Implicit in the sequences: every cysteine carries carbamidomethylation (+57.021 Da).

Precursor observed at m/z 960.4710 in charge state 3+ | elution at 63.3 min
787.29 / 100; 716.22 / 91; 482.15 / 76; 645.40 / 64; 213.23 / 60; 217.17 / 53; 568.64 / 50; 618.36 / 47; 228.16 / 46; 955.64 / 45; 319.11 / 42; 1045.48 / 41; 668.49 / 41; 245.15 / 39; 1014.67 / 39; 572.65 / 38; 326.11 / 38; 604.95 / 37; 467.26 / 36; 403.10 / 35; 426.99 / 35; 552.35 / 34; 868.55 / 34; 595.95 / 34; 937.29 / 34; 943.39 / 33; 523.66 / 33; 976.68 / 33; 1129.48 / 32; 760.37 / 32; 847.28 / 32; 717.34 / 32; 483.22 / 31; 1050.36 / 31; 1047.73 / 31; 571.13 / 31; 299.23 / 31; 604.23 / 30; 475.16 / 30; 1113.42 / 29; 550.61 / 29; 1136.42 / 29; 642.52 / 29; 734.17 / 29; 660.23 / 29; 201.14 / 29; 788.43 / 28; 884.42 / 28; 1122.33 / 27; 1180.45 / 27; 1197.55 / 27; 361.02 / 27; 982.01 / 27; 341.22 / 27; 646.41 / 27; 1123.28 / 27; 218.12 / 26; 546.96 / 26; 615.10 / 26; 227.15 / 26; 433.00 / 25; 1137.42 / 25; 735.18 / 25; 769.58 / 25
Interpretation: LSEHPGILECVVVADMDNLAAYYTAK (0.99)
Modifications: only the fixed ones
Elemental formula: C127H199N31O41S2
Share of listed intensity explained: 35%
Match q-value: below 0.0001
Peak annotations:
319.11 → y3
482.15 → y4
645.40 → y5
716.22 → y6
787.29 → y7
1014.67 → y9
1129.48 → y10
201.14 → b2
467.26 → b4
734.17 → b7
847.28 → b8
1136.42 → b10
568.64 → b10(2+)
618.36 → b11(2+)
483.22 → y4 13C
646.41 → y5 13C
788.43 → y7 13C
1137.42 → b10 13C

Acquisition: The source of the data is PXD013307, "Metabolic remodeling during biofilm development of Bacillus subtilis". This one is from Bacillus subtilis subsp. subtilis NCIB 3610 = ATCC 6051 = DSM 10. The sample: strain: NCIB 3610; material: pellicle biofilm cells; time: 28 h. The peptides come from proteins digested with trypsin. Spectra were acquired by HCD fragmentation. The fragment scans are low resolution (about ±0.5 m/z).